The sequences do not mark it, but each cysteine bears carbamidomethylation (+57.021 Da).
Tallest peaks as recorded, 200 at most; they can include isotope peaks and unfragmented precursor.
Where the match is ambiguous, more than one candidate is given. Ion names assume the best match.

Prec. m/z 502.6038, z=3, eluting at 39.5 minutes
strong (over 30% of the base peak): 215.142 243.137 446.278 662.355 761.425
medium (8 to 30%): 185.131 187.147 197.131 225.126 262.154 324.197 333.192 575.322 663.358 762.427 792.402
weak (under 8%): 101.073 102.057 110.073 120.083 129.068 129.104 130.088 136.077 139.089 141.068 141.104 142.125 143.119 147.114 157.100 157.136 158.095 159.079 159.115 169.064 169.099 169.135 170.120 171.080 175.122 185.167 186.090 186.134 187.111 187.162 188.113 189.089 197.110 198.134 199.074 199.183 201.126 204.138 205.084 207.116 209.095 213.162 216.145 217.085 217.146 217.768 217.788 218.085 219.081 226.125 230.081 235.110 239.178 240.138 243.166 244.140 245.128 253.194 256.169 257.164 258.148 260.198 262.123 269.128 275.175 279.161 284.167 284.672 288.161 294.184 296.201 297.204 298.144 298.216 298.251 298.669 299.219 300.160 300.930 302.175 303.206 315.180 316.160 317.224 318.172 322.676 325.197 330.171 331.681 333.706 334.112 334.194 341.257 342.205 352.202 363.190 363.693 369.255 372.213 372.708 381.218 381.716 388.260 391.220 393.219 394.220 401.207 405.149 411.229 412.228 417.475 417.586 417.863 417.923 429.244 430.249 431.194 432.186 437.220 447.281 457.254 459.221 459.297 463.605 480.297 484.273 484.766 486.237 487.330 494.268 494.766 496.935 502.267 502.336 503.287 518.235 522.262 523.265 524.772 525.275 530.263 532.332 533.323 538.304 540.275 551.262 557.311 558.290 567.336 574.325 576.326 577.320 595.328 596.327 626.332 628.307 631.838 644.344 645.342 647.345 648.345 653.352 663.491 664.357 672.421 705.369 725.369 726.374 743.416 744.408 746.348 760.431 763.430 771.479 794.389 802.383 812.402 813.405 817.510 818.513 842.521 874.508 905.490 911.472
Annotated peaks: imm H = 110.073, imm F = 120.083, y1-H2O = 129.104, y1-NH3 = 130.088, imm Y = 136.077, y1 = 147.114, y2 = 294.184, y6^2 = 363.190, y6^2 M+1 = 363.693, b7^2 = 391.220, y3 = 457.254, y9^2 = 524.772, y9^2 M+1 = 525.275, a5 = 567.336, b5-H2O = 577.320, b5 = 595.328, b5 M+1 = 596.327, y11^2 = 631.838, y6 = 725.369, y6 M+1 = 726.374, y7-H2O = 794.389, y7 = 812.402, y7 M+1 = 813.405, y8 = 911.472
ID: DKTIHVSPGNYFK
ID confidence: moderate
Not ruled out: DTKIHVSPGNYFK, very low
Measured neutral mass: 1504.790 Da
Likely also present: YAVNAAIVGK, 2+, precursor 503.30. Ions: y2 = 204.138, b2 = 235.110, y3 = 303.206, y5 = 487.330, y8 = 771.479, y9 = 842.521

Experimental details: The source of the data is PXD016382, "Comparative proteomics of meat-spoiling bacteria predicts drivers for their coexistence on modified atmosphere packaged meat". Recorded for this sample: material: bacterial cells; medium: meat simulation medium; time: exponential growth phase. The protein sample was treated with trypsin for digestion. Measured on Q Exactive HF-X (HCD).